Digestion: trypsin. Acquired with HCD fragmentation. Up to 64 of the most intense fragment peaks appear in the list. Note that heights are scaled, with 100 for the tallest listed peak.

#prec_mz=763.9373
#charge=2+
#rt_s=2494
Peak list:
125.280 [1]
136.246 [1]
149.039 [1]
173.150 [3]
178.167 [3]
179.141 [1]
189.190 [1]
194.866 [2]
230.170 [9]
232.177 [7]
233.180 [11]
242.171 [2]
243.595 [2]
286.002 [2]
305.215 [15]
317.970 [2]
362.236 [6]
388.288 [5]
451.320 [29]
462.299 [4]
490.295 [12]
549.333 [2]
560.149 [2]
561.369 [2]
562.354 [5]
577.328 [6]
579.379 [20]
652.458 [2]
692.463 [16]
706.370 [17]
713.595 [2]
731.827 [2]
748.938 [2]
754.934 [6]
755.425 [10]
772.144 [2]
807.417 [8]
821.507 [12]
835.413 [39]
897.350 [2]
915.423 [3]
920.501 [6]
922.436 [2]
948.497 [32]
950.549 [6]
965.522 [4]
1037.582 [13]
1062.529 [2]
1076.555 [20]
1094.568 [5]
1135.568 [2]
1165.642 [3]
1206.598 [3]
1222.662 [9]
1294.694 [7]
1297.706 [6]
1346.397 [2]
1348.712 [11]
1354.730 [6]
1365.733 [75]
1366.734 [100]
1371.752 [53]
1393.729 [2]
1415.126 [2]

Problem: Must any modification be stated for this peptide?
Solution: Yes. On the peptide: a TMTpro tag on the N-terminus and a TMTpro tag on K8.

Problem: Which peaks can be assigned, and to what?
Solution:
m/z 451.320: y1 +K[+304.2071]
m/z 579.379: y2 +Q
m/z 692.463: y3 +I
m/z 821.507: y4 +E
m/z 950.549: y5 +E
m/z 1037.582: y6 +S
m/z 1165.642: y7 +Q
m/z 362.236: b1 +[+304.2071]-G
m/z 490.295: b2 +Q
m/z 577.328: b3 +S
m/z 706.370: b4 +E
m/z 835.413: b5 +E
m/z 948.497: b6 +I
m/z 1076.555: b7 +Q
m/z 561.369: y2-H2O
m/z 562.354: y2-NH3
m/z 462.299: a2
m/z 549.333: a3
m/z 807.417: a5
m/z 920.501: a6
m/z 754.934: prec-H2O 2+
m/z 755.425: prec-NH3 2+
m/z 305.215: cleaved tag

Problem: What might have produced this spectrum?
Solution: [+304.2071]-GQSEEIQK[+304.2071]
Assignment confidence: 0.99